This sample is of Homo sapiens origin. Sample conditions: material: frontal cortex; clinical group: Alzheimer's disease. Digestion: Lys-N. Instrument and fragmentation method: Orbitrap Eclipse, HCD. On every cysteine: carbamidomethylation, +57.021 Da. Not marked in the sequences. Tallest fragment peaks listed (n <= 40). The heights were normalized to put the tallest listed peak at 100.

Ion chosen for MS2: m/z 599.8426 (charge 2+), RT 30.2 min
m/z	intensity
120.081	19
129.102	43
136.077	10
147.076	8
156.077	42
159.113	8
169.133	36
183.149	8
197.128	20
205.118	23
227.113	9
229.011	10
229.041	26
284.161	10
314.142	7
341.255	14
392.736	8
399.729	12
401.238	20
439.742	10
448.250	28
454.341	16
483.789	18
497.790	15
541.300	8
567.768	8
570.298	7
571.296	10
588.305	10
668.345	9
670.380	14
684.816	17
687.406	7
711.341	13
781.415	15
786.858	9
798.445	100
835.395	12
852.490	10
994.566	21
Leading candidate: KGKGGEIQPVSV, probability 0.90
Molecular formula: C52H91N15O17
Calculated monoisotopic mass: 1197.6717 Da
Species: Homo sapiens
Precursor neutral mass: 1197.671 Da
Interpreted peaks: y2 (205.12), y4 (401.24), b7 (670.38), b8 (798.45), b8^2 (399.73), b9^2 (448.25), b10 (994.57), b10^2 (497.79), b11^2 (541.30), b8-NH3 (781.42), b9-NH3^2 (439.74), PVS internal (284.16)